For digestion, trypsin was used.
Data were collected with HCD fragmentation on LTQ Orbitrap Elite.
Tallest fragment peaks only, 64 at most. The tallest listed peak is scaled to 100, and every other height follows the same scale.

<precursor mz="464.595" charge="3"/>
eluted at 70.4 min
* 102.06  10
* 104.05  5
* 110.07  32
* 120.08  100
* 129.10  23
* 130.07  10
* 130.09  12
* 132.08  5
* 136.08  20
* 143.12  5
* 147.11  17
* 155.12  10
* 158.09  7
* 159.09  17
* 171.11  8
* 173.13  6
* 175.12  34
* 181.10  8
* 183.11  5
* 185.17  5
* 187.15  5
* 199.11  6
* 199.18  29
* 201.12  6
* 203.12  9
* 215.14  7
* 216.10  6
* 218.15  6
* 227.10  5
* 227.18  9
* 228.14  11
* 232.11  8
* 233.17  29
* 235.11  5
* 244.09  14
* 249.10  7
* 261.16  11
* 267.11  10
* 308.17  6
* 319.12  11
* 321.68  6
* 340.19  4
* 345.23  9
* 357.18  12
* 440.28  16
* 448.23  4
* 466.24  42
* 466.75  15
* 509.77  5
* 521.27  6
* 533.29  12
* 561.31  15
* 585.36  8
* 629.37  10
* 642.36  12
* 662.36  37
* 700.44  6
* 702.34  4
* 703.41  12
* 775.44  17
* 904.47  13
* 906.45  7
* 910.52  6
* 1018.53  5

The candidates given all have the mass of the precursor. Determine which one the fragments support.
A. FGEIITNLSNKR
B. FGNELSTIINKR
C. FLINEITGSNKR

Candidate C: FLINEITGSNKR. Counting the matched b and y ions gives 1 for A, 1 for B and 6 for C.

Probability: 0.99
Peak annotations: imm E 102.06, imm F 120.08, y1-NH3+ 158.09, y1+ 175.12, a2+ 233.17, b2+ 261.16, internal-INE 357.18, y9++ 509.77, y5+ 561.31, y6+ 662.36, y9+ 1018.53